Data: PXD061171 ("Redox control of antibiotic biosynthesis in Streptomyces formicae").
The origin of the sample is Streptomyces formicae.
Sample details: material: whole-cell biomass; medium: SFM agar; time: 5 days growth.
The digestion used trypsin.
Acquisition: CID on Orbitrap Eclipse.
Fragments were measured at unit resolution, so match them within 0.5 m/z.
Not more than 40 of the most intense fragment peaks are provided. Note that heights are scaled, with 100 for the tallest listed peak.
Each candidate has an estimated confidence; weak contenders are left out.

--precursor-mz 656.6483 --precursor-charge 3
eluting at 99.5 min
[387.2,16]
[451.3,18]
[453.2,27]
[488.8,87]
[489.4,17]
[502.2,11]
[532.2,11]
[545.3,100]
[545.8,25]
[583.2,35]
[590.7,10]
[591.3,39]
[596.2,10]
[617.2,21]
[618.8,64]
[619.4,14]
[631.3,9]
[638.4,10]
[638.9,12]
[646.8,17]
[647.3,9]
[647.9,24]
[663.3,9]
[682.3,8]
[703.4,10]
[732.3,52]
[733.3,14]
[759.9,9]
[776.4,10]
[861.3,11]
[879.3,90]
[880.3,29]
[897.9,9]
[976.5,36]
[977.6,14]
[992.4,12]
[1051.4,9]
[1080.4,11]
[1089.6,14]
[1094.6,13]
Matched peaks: y3+ 387.2; y4+ 502.2; y5+ 617.2; y6+ 732.3; y7+ 879.3; y8+ 992.4; y9++ 532.2; b3+ 663.3; b4+ 776.4; b6+ 976.5; b6++ 488.8; b7+ 1089.6; b7++ 545.3; b8++ 618.8; y7-H2O+ 861.3; y6+ isotope 733.3; y7+ isotope 880.3; b6+ isotope 977.6
Interpretation: [+304.2071]-GWDLEALFDDDPDR
Est. probability: 99%
Runners-up: none in contention
Molecular formula: C81[13C]7H127N19[15N]2O30 | Theoretical neutral mass: 1966.9233 Da | Precursor error: -0.1 ppm | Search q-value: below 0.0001 | Protein match: Malonyl CoA-acyl carrier protein transacylase (KY5_7337, A0A291QLM9) | Organism: Streptomyces formicae | Residues the ladder does not order: G1-D3, P12-R14